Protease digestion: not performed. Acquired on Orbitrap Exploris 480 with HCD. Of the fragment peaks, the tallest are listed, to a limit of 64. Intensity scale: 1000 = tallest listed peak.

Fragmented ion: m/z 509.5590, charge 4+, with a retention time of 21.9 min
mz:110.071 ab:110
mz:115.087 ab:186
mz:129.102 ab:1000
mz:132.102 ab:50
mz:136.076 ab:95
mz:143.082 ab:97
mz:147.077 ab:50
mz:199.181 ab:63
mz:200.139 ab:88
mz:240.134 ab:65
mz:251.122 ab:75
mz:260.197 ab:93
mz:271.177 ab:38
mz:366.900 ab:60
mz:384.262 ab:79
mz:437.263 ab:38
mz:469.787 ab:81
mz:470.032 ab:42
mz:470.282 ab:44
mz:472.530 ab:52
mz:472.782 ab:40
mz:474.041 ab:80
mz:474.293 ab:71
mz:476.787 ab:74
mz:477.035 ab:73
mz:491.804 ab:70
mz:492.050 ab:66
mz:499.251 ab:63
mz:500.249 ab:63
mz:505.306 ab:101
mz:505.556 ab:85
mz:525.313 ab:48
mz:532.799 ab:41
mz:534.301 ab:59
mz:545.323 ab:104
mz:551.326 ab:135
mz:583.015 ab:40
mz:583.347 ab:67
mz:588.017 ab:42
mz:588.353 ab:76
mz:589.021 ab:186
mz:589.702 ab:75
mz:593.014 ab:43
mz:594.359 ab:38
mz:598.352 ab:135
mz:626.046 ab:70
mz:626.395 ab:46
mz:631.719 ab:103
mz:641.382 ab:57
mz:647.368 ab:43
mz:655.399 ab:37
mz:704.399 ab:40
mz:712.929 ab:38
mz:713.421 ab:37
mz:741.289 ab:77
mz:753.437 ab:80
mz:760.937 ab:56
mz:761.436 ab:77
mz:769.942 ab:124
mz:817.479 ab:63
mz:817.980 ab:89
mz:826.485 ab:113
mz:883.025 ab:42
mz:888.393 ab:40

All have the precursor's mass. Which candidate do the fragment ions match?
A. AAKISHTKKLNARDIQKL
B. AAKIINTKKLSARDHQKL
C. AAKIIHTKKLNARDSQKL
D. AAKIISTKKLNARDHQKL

Option: B; peptide: AAKIINTKKLSARDHQKL. How many b and y ions does each candidate match? 11 for A, 15 for B, 12 for C and 13 for D.

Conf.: firm
Fragment annotation: {"115.09": "a2", "589.02": "y15(3+)", "598.35": "y10(2+)", "551.33": "y14(3+)", "769.94": "y13(2+)", "826.49": "y14(2+)", "110.07": "H immonium", "631.72": "y16(3+)", "505.31": "parent-17(4+)", "143.08": "b2", "260.20": "y2", "817.98": "y14-18(2+) 13C", "505.56": "parent-17(4+) 13C", "474.04": "y16(4+)", "384.26": "b4", "761.44": "y13-17(2+)", "474.29": "y16(4+) 13C", "491.80": "y17(4+)", "492.05": "y17(4+) 13C", "817.48": "y14-18(2+)", "534.30": "y9(2+)", "760.94": "y13-18(2+)", "132.10": "y1", "525.31": "y4", "883.03": "y15(2+)", "271.18": "b3", "594.36": "b6-17", "655.40": "y17(3+)"}